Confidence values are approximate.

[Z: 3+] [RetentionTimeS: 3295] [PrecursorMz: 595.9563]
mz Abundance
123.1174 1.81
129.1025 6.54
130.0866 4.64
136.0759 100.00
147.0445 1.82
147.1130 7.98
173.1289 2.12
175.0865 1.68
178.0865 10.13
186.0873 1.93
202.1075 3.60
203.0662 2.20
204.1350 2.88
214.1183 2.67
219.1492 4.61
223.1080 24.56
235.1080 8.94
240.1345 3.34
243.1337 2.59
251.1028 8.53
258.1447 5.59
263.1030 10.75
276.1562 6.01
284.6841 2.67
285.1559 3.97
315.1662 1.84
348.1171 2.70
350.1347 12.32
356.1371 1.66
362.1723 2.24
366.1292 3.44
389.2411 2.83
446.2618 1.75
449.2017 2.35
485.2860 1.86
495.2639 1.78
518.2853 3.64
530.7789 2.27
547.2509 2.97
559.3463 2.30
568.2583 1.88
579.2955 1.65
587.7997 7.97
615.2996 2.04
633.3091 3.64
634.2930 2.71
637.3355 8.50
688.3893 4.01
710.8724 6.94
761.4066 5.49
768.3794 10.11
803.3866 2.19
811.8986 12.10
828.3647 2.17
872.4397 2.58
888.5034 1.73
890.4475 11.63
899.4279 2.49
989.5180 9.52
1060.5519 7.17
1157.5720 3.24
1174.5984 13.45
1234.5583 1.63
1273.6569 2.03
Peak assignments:
ion	m/z
y1 +K	147.1130
y2 +E	276.1562
y3 +I	389.2411
y4 +E	518.2853
y5 +D	633.3091
y6 +K	761.4066
y7 +E	890.4475
y8 +V	989.5180
y8^2+	495.2639
y9 +A	1060.5519
y9^2+	530.7789
y10 +N	1174.5984
y10^2+	587.7997
y11 +V	1273.6569
y11^2+	637.3355
y12^2+ +F	710.8724
y13^2+ +D	768.3794
y14^2+ +S	811.8986
b2 +YS	251.1028
b3 +D	366.1292
y1-18	129.1025
y1-17	130.0866
y2-18	258.1447
y5-18	615.2996
y7-18	872.4397
y10-17	1157.5720
y10-17^2+	579.2955
y14-17^2+	803.3866
b3-18	348.1171
a2	223.1080
int(NA)	186.0873
int(SD)	203.0662
int(VN)	214.1183
int(DF-28)	235.1080
int(EI)	243.1337
int(DF)	263.1030
int(VNA)	285.1559
int(SDF)	350.1347
int(DFV)	362.1723
int(SDFV)	449.2017
immonium Y	136.0759
Best candidate: YSDFVNAVEKDEIEK (confidence 99%)
Modified residues: none | Theoretical neutral mass: 1784.8469 Da | Mass error: +0.1 ppm | Intensity explained: 84% | Protein: FtsH protease (FTSH, D8LBE1) | Protein's organism: Ectocarpus siliculosus | Stretches of unproven order: none

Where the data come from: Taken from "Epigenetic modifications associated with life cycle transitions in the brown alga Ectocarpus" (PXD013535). Organism of origin: Ectocarpus siliculosus. Conditions of this sample: strain: Ec32; material: histones from isolated nuclei; extract: acid-extracted histones, SDS-PAGE gel band, protease digest. The proteins had been digested by trypsin. The measurements used Q Exactive HF-X as the mass spectrometer and HCD for fragmentation.